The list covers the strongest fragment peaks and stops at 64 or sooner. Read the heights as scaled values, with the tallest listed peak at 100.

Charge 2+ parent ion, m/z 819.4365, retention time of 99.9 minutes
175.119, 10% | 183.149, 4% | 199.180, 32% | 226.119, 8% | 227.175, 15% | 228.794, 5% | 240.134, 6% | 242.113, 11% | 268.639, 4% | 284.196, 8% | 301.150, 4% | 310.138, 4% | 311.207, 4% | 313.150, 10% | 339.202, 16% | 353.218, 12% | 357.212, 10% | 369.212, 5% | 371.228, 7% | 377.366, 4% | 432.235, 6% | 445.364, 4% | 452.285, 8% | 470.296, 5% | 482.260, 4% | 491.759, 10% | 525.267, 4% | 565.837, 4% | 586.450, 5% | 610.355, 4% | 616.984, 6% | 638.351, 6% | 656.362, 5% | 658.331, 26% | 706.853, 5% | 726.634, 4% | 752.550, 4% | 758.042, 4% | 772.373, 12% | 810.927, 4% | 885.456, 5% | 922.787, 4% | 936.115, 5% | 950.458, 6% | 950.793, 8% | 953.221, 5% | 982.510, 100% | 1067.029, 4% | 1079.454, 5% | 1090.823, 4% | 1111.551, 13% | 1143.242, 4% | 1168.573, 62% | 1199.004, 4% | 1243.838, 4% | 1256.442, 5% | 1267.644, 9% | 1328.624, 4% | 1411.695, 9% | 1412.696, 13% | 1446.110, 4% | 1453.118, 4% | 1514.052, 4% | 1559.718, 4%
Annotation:
- 175.119: y1
- 432.235: y3
- 658.331: y5
- 772.373: y6
- 885.456: y7
- 982.510: y8
- 491.759: y8^2
- 1111.551: y9
- 1168.573: y10
- 1267.644: y11
- 1411.695: y13
- 227.175: b2
- 284.196: b3
- 371.228: b4
- 470.296: b5
- 656.362: b7
- 353.218: b4-H2O
- 452.285: b5-H2O
- 638.351: b7-H2O
- 199.180: a2
- 810.927: precursor-NH3^2
- 301.150: int GSVG
- 357.212: int LGSV
- 1412.696: y13 13C
Matches:
#1 LLGSVGEPINPEAWR - 0.99
Monoisotopic mass: 1636.8573 Da | Explained intensity: 65% | Precursor neutral mass: 1636.858 Da | Order not fixed by the main ion series: P11-E12, A13-W14

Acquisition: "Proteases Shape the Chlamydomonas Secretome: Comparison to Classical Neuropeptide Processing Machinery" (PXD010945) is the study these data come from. The sample was prepared from Chlamydomonas reinhardtii. Recorded for this sample: material: soluble secretome of mating gametes; extract: SDS-PAGE gel slice, tryptic digest. Digestion enzyme: trypsin. Instrument used: Orbitrap Fusion.